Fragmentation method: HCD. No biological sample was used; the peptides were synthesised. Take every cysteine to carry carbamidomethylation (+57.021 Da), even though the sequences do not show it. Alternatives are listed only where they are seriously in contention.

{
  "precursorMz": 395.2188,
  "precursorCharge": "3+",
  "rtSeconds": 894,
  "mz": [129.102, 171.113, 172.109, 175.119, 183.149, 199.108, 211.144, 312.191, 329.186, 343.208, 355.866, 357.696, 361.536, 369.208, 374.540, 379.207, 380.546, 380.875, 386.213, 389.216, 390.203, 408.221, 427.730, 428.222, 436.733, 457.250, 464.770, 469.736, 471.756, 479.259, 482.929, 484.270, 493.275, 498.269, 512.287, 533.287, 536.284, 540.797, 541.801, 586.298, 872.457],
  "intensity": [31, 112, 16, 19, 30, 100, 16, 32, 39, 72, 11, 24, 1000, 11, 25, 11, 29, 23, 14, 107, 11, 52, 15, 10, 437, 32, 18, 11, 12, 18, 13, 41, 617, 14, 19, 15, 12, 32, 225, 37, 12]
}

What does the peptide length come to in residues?
Residues: 11.

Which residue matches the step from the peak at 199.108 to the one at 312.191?
The gap comes to 113.083. The residue that fits is leucine or isoleucine (L/I), residue mass 113.084.

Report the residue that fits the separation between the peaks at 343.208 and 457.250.
The gap comes to 114.042. The residue that fits is asparagine (N), residue mass 114.043.

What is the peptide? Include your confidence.
- TPLGTKENPAR | 99%

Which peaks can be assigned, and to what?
{"171.113": "a2", "172.109": "y3^2", "175.119": "y1", "183.149": "internal-PL-CO", "199.108": "b2", "211.144": "internal-PL", "312.191": "b3", "329.186": "y9^3", "343.208": "y3", "357.696": "y6^2", "361.536": "y10^3", "389.216": "prec-H2O^3", "408.221": "y7^2", "427.730": "y8-H2O^2", "428.222": "y8-NH3^2", "436.733": "y8^2", "457.250": "y4", "484.270": "y9-H2O^2", "493.275": "y9^2", "533.287": "y10-NH3^2", "541.801": "y10^2", "586.298": "y5", "872.457": "y8"}